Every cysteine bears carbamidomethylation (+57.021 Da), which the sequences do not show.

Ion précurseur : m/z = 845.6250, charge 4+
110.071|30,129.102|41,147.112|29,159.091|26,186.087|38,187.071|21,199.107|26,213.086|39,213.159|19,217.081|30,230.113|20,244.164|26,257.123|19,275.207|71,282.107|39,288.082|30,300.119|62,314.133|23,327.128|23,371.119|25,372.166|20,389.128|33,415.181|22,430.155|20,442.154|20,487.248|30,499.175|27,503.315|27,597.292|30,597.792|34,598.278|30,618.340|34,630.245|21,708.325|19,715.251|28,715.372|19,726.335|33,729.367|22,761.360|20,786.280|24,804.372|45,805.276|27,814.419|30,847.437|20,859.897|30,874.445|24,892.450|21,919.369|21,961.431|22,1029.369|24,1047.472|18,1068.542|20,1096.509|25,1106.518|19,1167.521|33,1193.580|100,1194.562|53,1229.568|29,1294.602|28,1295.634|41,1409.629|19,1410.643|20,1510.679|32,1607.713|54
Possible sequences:
- DGDTQTDAGGEPDSLGQQPTDTPYEWDLDKK (confidence 90%)
Modified residues: none
Chemical formula: C142H211N37O59
Monoisotopic mass: 3378.4648 Da
Mass error: +1.8 ppm
Intensity explained: 52%
Bond coverage: 12 of 30
Taxon: Homo sapiens
Measured neutral mass: 3378.471 Da
Residues the ladder does not order: D1-D3, Q5-Q18, Y24-W26, L28-D29
Fragment annotation: 129.102: y1-18 | 147.112: y1 | 159.091: W immonium | 186.087: AGG internal | 275.207: y2 | 282.107: PDS-18 internal | 288.082: b3 | 300.119: PDS internal | 314.133: PTD internal | 371.119: b4-18 | 389.128: b4 | 415.181: PTDT internal | 499.175: b5-18 | 503.315: y4 | 597.292: y9^2+ | 597.792: y9^2+ iso1 | 598.278: PDSLGQ internal | 618.340: y5 | 715.251: b7-18 | 786.280: b8-18 | 804.372: y13^2+ | 859.897: y14-17^2+ | 1029.369: b11-18 | 1096.509: y8 | 1193.580: y9 | 1294.602: y10 | 1409.629: y11 | 1410.643: y11 iso1 | 1510.679: y12

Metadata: The sample analysed here came from Homo sapiens. Experimental condition: clinical group: histologically normal; time: adult; material: B cells; extract: basic reversed-phase peptide fractionation; method: basic reversed-phase fractionation, LTQ Orbitrap Elite; fraction: 21. Peptides were produced with trypsin as the protease. Ion dissociation was performed by HCD.